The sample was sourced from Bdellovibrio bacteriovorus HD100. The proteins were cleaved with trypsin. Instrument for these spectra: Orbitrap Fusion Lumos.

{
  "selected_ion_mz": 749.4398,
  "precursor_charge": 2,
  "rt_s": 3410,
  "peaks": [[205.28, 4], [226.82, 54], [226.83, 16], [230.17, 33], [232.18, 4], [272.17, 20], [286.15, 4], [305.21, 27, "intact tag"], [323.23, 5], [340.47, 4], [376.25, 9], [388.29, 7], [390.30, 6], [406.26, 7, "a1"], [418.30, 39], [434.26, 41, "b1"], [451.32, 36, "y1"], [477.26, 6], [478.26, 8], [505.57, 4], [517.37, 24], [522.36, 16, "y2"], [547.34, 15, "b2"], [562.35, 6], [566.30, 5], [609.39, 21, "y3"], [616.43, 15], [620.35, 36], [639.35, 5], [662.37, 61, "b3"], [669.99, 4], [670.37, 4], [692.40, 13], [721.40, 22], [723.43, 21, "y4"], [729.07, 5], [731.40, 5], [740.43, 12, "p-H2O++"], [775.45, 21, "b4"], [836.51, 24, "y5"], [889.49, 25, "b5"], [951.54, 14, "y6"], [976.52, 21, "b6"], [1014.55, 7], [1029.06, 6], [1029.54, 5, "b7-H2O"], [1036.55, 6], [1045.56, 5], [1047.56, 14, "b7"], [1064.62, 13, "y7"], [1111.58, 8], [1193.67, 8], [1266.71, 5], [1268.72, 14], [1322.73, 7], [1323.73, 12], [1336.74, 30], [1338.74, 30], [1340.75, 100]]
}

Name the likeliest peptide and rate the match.
1. [+304.2071]-EIDLNSAK[+304.2071] (85%)
2. [+304.2071]-EIDINSAK[+304.2071] (15%)
These differ only by I and L, which have the same mass.